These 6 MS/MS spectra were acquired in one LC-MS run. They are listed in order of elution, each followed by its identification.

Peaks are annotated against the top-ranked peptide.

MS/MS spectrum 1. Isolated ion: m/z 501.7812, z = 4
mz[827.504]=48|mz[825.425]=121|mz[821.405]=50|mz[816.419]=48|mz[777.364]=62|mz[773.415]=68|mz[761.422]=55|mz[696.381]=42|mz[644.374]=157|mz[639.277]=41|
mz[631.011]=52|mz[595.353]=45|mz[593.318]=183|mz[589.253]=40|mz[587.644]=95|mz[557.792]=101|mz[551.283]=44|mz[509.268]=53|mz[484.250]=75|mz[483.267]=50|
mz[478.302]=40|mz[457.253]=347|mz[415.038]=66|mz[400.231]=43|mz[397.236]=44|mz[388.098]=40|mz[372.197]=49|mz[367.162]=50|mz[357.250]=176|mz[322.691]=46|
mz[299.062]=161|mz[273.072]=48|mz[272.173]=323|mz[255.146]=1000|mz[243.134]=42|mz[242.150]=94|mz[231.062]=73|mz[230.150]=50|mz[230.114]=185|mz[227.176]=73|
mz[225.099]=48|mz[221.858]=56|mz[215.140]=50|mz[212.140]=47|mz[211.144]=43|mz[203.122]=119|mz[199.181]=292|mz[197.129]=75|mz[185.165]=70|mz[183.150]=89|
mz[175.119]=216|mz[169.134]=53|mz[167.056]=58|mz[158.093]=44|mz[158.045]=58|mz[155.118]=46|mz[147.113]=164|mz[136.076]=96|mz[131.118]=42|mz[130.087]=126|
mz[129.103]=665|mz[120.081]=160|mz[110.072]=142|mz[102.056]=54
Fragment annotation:
| m/z | ion |
|---|---|
| 147.113 | y1 |
| 357.250 | y3 |
| 827.504 | y7 |
| 478.302 | y8++ |
| 595.353 | y10++ |
| 397.236 | y10+++ |
| 696.381 | y12++ |
| 825.425 | y14++ |
| 593.318 | y15+++ |
| 631.011 | y16+++ |
| 227.176 | b2 |
| 129.103 | y1-H2O |
| 130.087 | y1-NH3 |
| 816.419 | y14-H2O++ |
| 169.134 | b3-H2O++ |
| 199.181 | a2 |
| 102.056 | E immonium |
| 120.081 | F immonium |
Sequence: IIKEESDSFKENVKPIK (confidence 0.99)
Chemical formula: C90H150N22O29
Protein's organism: Homo sapiens

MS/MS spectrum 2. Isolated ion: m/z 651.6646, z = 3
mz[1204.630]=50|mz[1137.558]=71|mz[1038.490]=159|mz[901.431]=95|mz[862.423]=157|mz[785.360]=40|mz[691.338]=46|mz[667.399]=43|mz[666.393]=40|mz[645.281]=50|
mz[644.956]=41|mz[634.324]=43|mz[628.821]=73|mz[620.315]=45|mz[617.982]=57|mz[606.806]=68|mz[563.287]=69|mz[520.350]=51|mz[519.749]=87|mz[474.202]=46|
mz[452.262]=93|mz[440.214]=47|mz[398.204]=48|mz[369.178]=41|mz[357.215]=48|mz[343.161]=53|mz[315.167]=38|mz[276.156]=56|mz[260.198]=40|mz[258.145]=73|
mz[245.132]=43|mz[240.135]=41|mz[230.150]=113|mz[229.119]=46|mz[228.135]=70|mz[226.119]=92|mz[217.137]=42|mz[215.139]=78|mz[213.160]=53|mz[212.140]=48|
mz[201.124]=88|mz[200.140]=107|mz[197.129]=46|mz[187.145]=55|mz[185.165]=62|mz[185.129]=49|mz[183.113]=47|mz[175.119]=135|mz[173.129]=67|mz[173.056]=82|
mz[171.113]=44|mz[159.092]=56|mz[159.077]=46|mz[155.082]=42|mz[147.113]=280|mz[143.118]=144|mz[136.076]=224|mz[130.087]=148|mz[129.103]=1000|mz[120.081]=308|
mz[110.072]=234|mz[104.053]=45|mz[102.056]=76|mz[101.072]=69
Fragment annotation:
| m/z | ion |
|---|---|
| 147.113 | y1 |
| 276.156 | y2 |
| 901.431 | y7 |
| 1038.490 | y8 |
| 519.749 | y8++ |
| 1137.558 | y9 |
| 862.423 | y15++ |
| 617.982 | y16+++ |
| 230.150 | b2 |
| 129.103 | y1-H2O |
| 130.087 | y1-NH3 |
| 258.145 | y2-H2O |
| 212.140 | b2-H2O |
| 343.161 | int. GGDL |
| 102.056 | E immonium |
| 104.053 | M immonium |
| 110.072 | H immonium |
| 136.076 | Y immonium |
Sequence: TKGGDLMLVHYEGYLEK (confidence 0.90)
Chemical formula: C88H137N21O27S
Protein's organism: Homo sapiens

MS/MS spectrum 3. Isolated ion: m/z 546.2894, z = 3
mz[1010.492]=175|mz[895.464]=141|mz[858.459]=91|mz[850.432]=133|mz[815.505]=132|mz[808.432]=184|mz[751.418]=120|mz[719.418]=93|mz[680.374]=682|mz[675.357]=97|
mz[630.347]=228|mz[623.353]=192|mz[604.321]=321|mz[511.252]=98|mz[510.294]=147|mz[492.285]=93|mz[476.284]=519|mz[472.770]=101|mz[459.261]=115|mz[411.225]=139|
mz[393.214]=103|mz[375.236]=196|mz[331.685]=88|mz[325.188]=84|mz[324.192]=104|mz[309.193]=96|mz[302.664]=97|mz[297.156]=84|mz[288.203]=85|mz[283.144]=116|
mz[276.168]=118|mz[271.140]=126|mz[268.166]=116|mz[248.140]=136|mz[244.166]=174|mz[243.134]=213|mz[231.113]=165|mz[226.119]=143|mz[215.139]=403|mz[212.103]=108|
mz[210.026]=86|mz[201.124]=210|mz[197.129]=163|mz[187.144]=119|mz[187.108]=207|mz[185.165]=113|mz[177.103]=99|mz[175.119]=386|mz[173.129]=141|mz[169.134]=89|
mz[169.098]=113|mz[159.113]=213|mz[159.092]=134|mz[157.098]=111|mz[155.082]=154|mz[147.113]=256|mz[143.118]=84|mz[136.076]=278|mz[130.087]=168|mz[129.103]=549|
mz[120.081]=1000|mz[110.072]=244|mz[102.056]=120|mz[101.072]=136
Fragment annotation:
| m/z | ion |
|---|---|
| 175.119 | y1 |
| 276.168 | y2 |
| 375.236 | y3 |
| 476.284 | y4 |
| 623.353 | y5 |
| 680.374 | y6 |
| 751.418 | y7 |
| 808.432 | y8 |
| 895.464 | y9 |
| 1010.492 | y10 |
| 243.134 | b2 |
| 459.261 | y4-NH3 |
| 331.685 | y6-H2O++ |
| 324.192 | b3-H2O |
| 411.225 | b4-H2O |
| 510.294 | b5-H2O |
| 102.056 | a1 |
| 215.139 | a2 |
| 159.113 | int. VS-CO |
| 169.098 | int. VS-H2O |
| 173.129 | int. TV-CO |
| 187.108 | int. VS |
| 201.124 | int. TV |
| 120.081 | F immonium |
Sequence: ELVSVVDSGAGFTVTR (confidence 0.99)
Chemical formula: C71H117N19O25
Protein's organism: Homo sapiens

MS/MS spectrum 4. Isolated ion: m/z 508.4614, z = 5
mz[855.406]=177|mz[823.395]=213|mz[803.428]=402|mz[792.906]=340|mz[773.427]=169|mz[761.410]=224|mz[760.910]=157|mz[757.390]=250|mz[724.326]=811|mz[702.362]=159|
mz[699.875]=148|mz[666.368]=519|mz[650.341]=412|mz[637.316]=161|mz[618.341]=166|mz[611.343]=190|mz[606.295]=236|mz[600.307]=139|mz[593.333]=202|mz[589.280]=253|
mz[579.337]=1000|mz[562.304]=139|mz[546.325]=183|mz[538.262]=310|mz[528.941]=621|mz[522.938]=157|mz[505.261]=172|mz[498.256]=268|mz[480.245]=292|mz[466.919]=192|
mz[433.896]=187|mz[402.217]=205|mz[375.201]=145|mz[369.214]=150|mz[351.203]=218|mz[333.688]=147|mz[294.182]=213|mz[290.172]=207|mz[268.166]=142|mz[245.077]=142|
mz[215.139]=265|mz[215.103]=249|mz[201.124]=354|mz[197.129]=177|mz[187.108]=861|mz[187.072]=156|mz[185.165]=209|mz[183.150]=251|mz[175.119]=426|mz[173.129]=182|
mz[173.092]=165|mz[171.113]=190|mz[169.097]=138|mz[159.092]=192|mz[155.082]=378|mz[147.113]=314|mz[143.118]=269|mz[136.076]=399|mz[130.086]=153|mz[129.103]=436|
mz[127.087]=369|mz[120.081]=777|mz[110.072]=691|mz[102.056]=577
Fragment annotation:
| m/z | ion |
|---|---|
| 175.119 | y1 |
| 579.337 | y5 |
| 290.172 | y5++ |
| 666.368 | y6 |
| 333.688 | y6++ |
| 803.428 | y7 |
| 402.217 | y7++ |
| 650.341 | y11++ |
| 433.896 | y11+++ |
| 699.875 | y12++ |
| 466.919 | y12+++ |
| 757.390 | y13++ |
| 505.261 | y13+++ |
| 792.906 | y14++ |
| 528.941 | y14+++ |
| 600.307 | y16+++ |
| 155.082 | b2 |
| 268.166 | b3 |
| 369.214 | b4 |
| 498.256 | b5 |
| 611.343 | b6 |
| 855.406 | b8 |
| 618.341 | y11-CH4SO++ |
| 760.910 | y14-CH4SO++ |
| 351.203 | b4-H2O |
| 480.245 | b5-H2O |
| 593.333 | b6-H2O |
| 127.087 | a2 |
| 143.118 | int. VA-CO |
| 169.097 | int. PA |
| 171.113 | int. VA |
| 187.072 | int. AD |
| 187.108 | int. DV-CO |
| 197.129 | int. LT-H2O |
| 215.103 | int. DV |
| 215.139 | int. LT |
| 245.077 | int. ED |
| 102.056 | E immonium |
| 110.072 | H immonium |
| 761.410 | y14-CH4SO++ M+1 |
Sequence: GPLTELEDVADVHM(+15.99)LVHSPAHVR (confidence 0.99)
Chemical formula: C110H176N32O35S
Protein's organism: Homo sapiens

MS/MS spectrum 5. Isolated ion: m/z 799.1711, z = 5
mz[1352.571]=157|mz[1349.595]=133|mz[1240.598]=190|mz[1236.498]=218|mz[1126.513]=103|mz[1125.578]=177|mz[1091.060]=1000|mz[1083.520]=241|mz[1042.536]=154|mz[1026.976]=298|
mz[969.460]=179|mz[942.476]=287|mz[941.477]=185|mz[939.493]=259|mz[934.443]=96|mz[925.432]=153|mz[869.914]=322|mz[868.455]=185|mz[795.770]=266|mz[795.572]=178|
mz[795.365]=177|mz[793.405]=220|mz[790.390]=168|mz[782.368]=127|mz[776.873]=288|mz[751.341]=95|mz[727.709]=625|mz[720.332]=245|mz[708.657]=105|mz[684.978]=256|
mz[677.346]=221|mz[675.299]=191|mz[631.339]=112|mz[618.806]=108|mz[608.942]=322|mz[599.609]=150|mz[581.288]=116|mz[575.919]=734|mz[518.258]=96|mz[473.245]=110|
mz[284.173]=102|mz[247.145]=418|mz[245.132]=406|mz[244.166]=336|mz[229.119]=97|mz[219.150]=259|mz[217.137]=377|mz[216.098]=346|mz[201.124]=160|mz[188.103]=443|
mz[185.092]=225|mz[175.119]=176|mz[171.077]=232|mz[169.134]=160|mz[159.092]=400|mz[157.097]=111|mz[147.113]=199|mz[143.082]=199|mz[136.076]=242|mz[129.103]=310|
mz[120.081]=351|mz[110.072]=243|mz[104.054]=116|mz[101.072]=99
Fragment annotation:
| m/z | ion |
|---|---|
| 175.119 | y1 |
| 782.368 | y6 |
| 581.288 | y9++ |
| 720.332 | y11++ |
| 776.873 | y12++ |
| 518.258 | y12+++ |
| 869.914 | y13++ |
| 969.460 | y15++ |
| 1026.976 | y16++ |
| 684.978 | y16+++ |
| 1083.520 | y17++ |
| 925.432 | y14-NH3++ |
| 795.572 | prec-H2O^5 |
| 795.770 | prec-NH3^5 |
| 101.072 | Q immonium |
| 104.054 | M immonium |
| 110.072 | H immonium |
| 136.076 | Y immonium |
| 159.092 | W immonium |
Sequence: (+42.01)-SGVMSEKDHMVTMHDVLDAQWLYDNHKDESYLR (confidence 0.85)
Chemical formula: C172H259N47O57S3
Protein's organism: Homo sapiens

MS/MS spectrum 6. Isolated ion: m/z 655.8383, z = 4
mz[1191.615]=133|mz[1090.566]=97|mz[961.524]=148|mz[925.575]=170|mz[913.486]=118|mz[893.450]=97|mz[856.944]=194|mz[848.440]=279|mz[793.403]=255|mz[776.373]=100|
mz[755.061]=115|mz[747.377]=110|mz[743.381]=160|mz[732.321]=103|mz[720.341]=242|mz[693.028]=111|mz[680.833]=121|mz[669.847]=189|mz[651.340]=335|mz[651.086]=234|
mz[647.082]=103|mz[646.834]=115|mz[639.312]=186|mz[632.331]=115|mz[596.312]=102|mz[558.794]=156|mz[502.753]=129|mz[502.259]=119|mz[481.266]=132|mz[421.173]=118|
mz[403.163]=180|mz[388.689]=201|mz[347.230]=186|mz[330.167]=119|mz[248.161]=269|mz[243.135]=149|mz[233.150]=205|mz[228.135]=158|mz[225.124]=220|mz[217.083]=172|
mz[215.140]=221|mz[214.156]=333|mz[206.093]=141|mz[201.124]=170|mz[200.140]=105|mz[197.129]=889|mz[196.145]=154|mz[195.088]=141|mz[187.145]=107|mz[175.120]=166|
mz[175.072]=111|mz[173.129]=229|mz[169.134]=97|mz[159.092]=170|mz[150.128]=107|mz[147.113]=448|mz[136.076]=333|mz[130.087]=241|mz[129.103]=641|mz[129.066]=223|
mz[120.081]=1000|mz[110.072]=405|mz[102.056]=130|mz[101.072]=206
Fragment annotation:
| m/z | ion |
|---|---|
| 147.113 | y1 |
| 248.161 | y2 |
| 347.230 | y3 |
| 720.341 | y6 |
| 848.440 | y7 |
| 961.524 | y8 |
| 481.266 | y8++ |
| 1090.566 | y9 |
| 1191.615 | y10 |
| 596.312 | y10++ |
| 669.847 | y11++ |
| 743.381 | y12++ |
| 856.944 | y14++ |
| 913.486 | y15++ |
| 693.028 | y17+++ |
| 755.061 | y19+++ |
| 793.403 | y20+++ |
| 129.103 | y1-H2O |
| 130.087 | y1-NH3 |
| 225.124 | b2-NH3 |
| 639.312 | b6-H2O |
| 776.373 | b7-H2O |
| 388.689 | b7-H2O++ |
| 502.259 | b9-H2O++ |
| 558.794 | b10-H2O++ |
| 632.331 | b11-H2O++ |
| 101.072 | a1 |
| 214.156 | a2 |
| 651.086 | prec-H2O++++ |
| 651.340 | prec-NH3++++ |
| 173.129 | int. VT-CO |
| 200.140 | int. IN-CO |
| 201.124 | int. VT |
| 215.140 | int. EL-CO |
| 228.135 | int. IN |
| 243.135 | int. EL |
| 102.056 | E immonium |
| 110.072 | H immonium |
| 120.081 | F immonium |
Sequence: QIDSVNHINLFFTELKEEDVTK via the M+1 peak (confidence 0.90)
Chemical formula: C117H183N29O39
Protein's organism: Homo sapiens

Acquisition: The sample material stems from Homo sapiens. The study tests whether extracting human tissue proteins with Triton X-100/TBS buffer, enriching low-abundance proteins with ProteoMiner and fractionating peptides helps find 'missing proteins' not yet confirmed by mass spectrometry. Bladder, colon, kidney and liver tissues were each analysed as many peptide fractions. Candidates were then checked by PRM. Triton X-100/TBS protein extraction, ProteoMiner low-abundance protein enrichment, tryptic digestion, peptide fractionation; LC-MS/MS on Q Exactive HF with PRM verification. Recorded for this sample: material: bladder tissue; method: LC-MS/MS, Q Exactive HF. Peptides were produced with trypsin as the protease. Fragmentation used: HCD.